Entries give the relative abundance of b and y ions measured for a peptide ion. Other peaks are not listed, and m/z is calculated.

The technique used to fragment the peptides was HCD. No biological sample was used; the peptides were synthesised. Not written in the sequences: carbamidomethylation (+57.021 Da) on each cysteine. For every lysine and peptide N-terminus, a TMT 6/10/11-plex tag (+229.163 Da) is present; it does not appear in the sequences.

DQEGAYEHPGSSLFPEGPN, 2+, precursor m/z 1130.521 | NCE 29
pic 513.230 intensité 100 "y5", pic 874.410 intensité 77 "b14++", pic 1159.522 intensité 55 "b8", pic 800.876 intensité 26 "b13++", pic 1022.463 intensité 26 "b7", pic 987.458 intensité 25 "b16++", pic 1747.812 intensité 23 "b14", pic 860.415 intensité 22 "y8",
pic 1101.521 intensité 21 "y11", pic 1015.968 intensité 18 "b17++", pic 287.135 intensité 17 "y3", pic 660.299 intensité 15 "y6", pic 801.365 intensité 13 "y15++", pic 345.197 intensité 12 "b1", pic 744.334 intensité 11 "b12++", pic 700.818 intensité 9 "b11++",
pic 230.114 intensité 8 "y2", pic 1600.744 intensité 8 "b13", pic 730.357 intensité 7 "b5", pic 602.298 intensité 6 "b3", pic 893.420 intensité 6 "b6", pic 1601.723 intensité 6 "y15", pic 657.302 intensité 5 "b10++", pic 473.256 intensité 4 "b2"

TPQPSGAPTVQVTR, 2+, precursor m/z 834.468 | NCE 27
pic 331.218 intensité 100 "b1", pic 1337.717 intensité 25 "y13", pic 556.329 intensité 23 "b3", pic 1112.606 intensité 19 "y11", pic 669.362 intensité 18 "y13++", pic 556.807 intensité 9 "y11++", pic 175.119 intensité 7 "y1", pic 800.462 intensité 7 "y7",
pic 868.473 intensité 7 "b7", pic 276.167 intensité 2 "y2", pic 503.294 intensité 2 "y4", pic 740.414 intensité 2 "b5", pic 797.435 intensité 2 "b6", pic 928.521 intensité 2 "y9", pic 1165.641 intensité 2 "b10", pic 375.235 intensité 1 "y3",
pic 871.500 intensité 1 "y8", pic 1015.553 intensité 1 "y10", pic 1293.700 intensité 1 "b11", pic 1493.816 intensité 1 "b13"

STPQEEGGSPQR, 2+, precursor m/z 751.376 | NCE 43
pic 317.202 intensité 100 "b1", pic 1084.502 intensité 90 "y10", pic 418.250 intensité 78 "b2", pic 601.305 intensité 72 "y6", pic 175.119 intensité 71 "y1", pic 400.230 intensité 55 "y3", pic 730.348 intensité 37 "y7", pic 772.404 intensité 32 "b5",
pic 643.361 intensité 31 "b4", pic 859.390 intensité 18 "y8", pic 901.446 intensité 15 "b6", pic 1015.489 intensité 15 "b8", pic 1185.549 intensité 14 "y11", pic 544.284 intensité 12 "y5", pic 1102.521 intensité 12 "b9", pic 987.449 intensité 11 "y9",
pic 958.468 intensité 10 "b7", pic 487.262 intensité 7 "y4", pic 303.178 intensité 6 "y2"

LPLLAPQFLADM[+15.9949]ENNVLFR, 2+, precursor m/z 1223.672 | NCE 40
pic 343.254 intensité 100 "b1", pic 553.391 intensité 48 "b3", pic 666.475 intensité 46 "b4", pic 737.512 intensité 33 "b5", pic 762.426 intensité 17 "y6", pic 440.307 intensité 16 "b2", pic 175.119 intensité 12 "y1", pic 891.468 intensité 8 "y7",
pic 435.271 intensité 6 "y3", pic 534.340 intensité 5 "y4", pic 648.383 intensité 5 "y5", pic 322.187 intensité 4 "y2", pic 962.624 intensité 4 "b7", pic 1038.504 intensité 4 "y8", pic 947.480 intensité 3 "y16++", pic 1109.692 intensité 2 "b8",
pic 1222.776 intensité 2 "b9", pic 1224.568 intensité 2 "y10", pic 1293.813 intensité 2 "b10", pic 1408.840 intensité 2 "b11", pic 1709.832 intensité 2 "y14", pic 1153.531 intensité 1 "y9"

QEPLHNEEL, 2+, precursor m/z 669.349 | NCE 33
pic 539.280 intensité 100 "b7++", pic 474.759 intensité 88 "b6++", pic 603.801 intensité 88 "b8++", pic 697.408 intensité 84 "b4", pic 417.737 intensité 65 "b5++", pic 487.271 intensité 35 "b2", pic 834.467 intensité 29 "b5", pic 641.289 intensité 16 "y5",
pic 584.324 intensité 11 "b3", pic 358.229 intensité 9 "b1", pic 851.426 intensité 5 "y7", pic 504.230 intensité 4 "y4", pic 261.145 intensité 3 "y2", pic 132.102 intensité 2 "y1", pic 948.510 intensité 2 "b6"

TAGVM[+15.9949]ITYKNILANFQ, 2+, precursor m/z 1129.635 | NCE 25
pic 1056.600 intensité 100 "b15++", pic 983.066 intensité 74 "b14++", pic 890.526 intensité 70 "b12++", pic 926.044 intensité 67 "b13++", pic 833.984 intensité 38 "b11++", pic 558.345 intensité 17 "b4", pic 402.255 intensité 11 "b2", pic 818.464 intensité 10 "b6",
pic 1440.805 intensité 10 "y10", pic 705.380 intensité 9 "b5", pic 919.512 intensité 9 "b7", pic 1176.694 intensité 9 "y8", pic 720.420 intensité 7 "b9++", pic 777.442 intensité 7 "b10++", pic 1339.757 intensité 7 "y9", pic 1553.889 intensité 7 "y11",
pic 331.218 intensité 6 "b1", pic 459.276 intensité 6 "b3", pic 1082.575 intensité 6 "b8", pic 592.309 intensité 5 "y5", pic 819.436 intensité 5 "y7", pic 294.145 intensité 4 "y2"

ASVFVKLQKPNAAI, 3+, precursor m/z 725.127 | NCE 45
pic 388.239 intensité 100 "b2", pic 634.376 intensité 94 "b4", pic 487.308 intensité 85 "b3", pic 301.207 intensité 75 "b1", pic 733.445 intensité 47 "b5", pic 545.855 intensité 35 "b6++", pic 666.426 intensité 26 "b8++", pic 602.397 intensité 20 "b7++",
pic 842.530 intensité 12 "y6", pic 485.272 intensité 11 "y5", pic 1090.703 intensité 11 "b6", pic 132.102 intensité 6 "y1", pic 970.588 intensité 6 "y7", pic 203.139 intensité 5 "y2", pic 1083.672 intensité 5 "y8", pic 893.571 intensité 4 "y12++",
pic 1203.786 intensité 4 "b7", pic 1331.845 intensité 3 "b8", pic 720.969 intensité 1 "y9++"

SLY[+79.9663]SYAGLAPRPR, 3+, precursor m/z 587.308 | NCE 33
pic 263.166 intensité 100 "y4++", pic 298.685 intensité 89 "y5++", pic 383.738 intensité 74 "y7++", pic 525.326 intensité 70 "y4", pic 419.256 intensité 55 "y8++", pic 1051.470 intensité 50 "b7", pic 760.348 intensité 48 "b4", pic 596.363 intensité 45 "y5",
pic 272.172 intensité 44 "y2", pic 923.411 intensité 39 "b5", pic 355.227 intensité 31 "y6++", pic 744.876 intensité 24 "b11++", pic 175.119 intensité 21 "y1", pic 994.448 intensité 21 "b6", pic 793.402 intensité 18 "b12++", pic 673.316 intensité 17 "b3",
pic 1164.554 intensité 17 "b8", pic 500.788 intensité 15 "y9++", pic 317.202 intensité 14 "b1", pic 544.304 intensité 14 "y10++", pic 430.286 intensité 13 "b2", pic 1235.591 intensité 12 "b9", pic 722.361 intensité 11 "y12++", pic 837.505 intensité 9 "y8",
pic 665.819 intensité 8 "y11++", pic 709.447 intensité 8 "y6", pic 428.273 intensité 3 "y3"

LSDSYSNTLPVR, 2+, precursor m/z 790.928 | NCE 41
pic 175.119 intensité 100 "y1", pic 545.313 intensité 81 "b3", pic 1036.542 intensité 73 "y9", pic 632.345 intensité 53 "b4", pic 371.240 intensité 51 "y3", pic 343.254 intensité 42 "b1", pic 996.484 intensité 42 "b7", pic 795.409 intensité 35 "b5",
pic 882.441 intensité 33 "b6", pic 1238.601 intensité 27 "y11", pic 1097.531 intensité 25 "b8", pic 484.324 intensité 23 "y4", pic 430.286 intensité 18 "b2", pic 786.447 intensité 12 "y7", pic 1406.736 intensité 11 "b11", pic 585.372 intensité 10 "y5",
pic 949.510 intensité 9 "y8", pic 1151.569 intensité 9 "y10", pic 699.415 intensité 7 "y6", pic 1210.615 intensité 7 "b9", pic 274.187 intensité 4 "y2"

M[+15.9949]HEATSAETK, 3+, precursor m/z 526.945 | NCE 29
pic 477.323 intensité 100 "y2", pic 606.366 intensité 91 "y3", pic 357.676 intensité 74 "b4++", pic 408.200 intensité 57 "b5++", pic 322.157 intensité 55 "b3++", pic 677.403 intensité 54 "y4", pic 764.435 intensité 43 "y5", pic 865.483 intensité 33 "y6",
pic 376.276 intensité 32 "y1", pic 451.716 intensité 25 "b6++", pic 514.265 intensité 21 "b2", pic 551.755 intensité 20 "b8++", pic 487.234 intensité 7 "b7++", pic 714.344 intensité 7 "b4"

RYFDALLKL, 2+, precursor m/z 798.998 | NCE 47
pic 811.430 intensité 100 "b4", pic 386.271 intensité 55 "b1", pic 489.360 intensité 32 "y2", pic 406.219 intensité 15 "b4++", pic 602.444 intensité 15 "y3", pic 696.403 intensité 15 "b3", pic 882.467 intensité 9 "b5", pic 786.565 intensité 8 "y5",
pic 549.335 intensité 7 "b2", pic 995.551 intensité 7 "b6", pic 1108.635 intensité 6 "b7"

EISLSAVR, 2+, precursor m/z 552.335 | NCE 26
pic 175.119 intensité 100 "y1", pic 830.482 intensité 80 "b6", pic 929.551 intensité 76 "b7", pic 359.213 intensité 43 "b1", pic 745.457 intensité 42 "y7", pic 759.445 intensité 24 "b5", pic 632.373 intensité 22 "y6", pic 472.297 intensité 15 "b2",
pic 672.413 intensité 15 "b4", pic 559.329 intensité 11 "b3", pic 545.341 intensité 7 "y5", pic 274.187 intensité 5 "y2", pic 345.224 intensité 5 "y3", pic 432.257 intensité 5 "y4"

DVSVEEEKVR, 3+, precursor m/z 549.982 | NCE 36
pic 445.269 intensité 100 "y5++", pic 652.375 intensité 83 "y9++", pic 687.879 intensité 83 "b8++", pic 175.119 intensité 67 "y1", pic 380.748 intensité 67 "y4++", pic 737.414 intensité 67 "b9++", pic 531.298 intensité 50 "b3", pic 759.409 intensité 50 "b5",
pic 316.226 intensité 33 "y3++", pic 345.197 intensité 33 "b1", pic 602.840 intensité 33 "y8++", pic 630.366 intensité 33 "b4", pic 444.266 intensité 17 "b2", pic 888.451 intensité 17 "b6"